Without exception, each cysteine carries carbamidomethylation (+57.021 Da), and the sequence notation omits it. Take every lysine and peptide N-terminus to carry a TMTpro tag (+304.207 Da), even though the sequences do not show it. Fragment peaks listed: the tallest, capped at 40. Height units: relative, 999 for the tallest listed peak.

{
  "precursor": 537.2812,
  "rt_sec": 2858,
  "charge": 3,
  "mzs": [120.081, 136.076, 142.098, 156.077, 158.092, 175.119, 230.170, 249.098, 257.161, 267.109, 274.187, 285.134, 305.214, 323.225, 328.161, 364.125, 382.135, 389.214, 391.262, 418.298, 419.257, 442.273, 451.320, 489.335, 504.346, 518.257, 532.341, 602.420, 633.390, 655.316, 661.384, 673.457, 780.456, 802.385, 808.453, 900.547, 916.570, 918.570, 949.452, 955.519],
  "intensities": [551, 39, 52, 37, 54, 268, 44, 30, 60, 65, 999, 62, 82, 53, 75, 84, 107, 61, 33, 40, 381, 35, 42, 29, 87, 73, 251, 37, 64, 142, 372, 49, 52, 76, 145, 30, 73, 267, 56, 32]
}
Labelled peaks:
y2	274.187
imm(F)	120.081
b1	419.257
b3	661.384
y1	175.119
b2	532.341
b4	808.453
y5	655.316
int(HED)	382.135
a2	504.346
int(HED-H2O)	364.125
intact tag	305.214
y6	802.385
y5 2+	328.161
y4	518.257
int(HE)	267.109
a3	633.390
int(FH)	285.134
y3	389.214
y2-NH3	257.161
y7	949.452
y1-NH3	158.092
a4	780.456
a1	391.262
b5	955.519
int(HE-H2O)	249.098
Peptide: NLEFFHEDVR, 0.99
Chemical formula: C67[13C]7H109N17[15N]2O21 | Calculated monoisotopic mass: 1608.8221 Da | Precursor error: -0.2 ppm | Intensity explained: 84% | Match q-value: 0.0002 | Source protein: Enhancer trap locus 4 (Etl4, A0A8I6GEH8) | Location: 1232-1241 | Species: Rattus norvegicus | Order taken from the database: none

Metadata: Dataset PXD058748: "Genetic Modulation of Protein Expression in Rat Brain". The biological source of the sample is Rattus norvegicus. Recorded for this sample: material: whole brain. Proteins were subjected to digestion with trypsin. The measurements used Orbitrap Fusion as the mass spectrometer and HCD for fragmentation.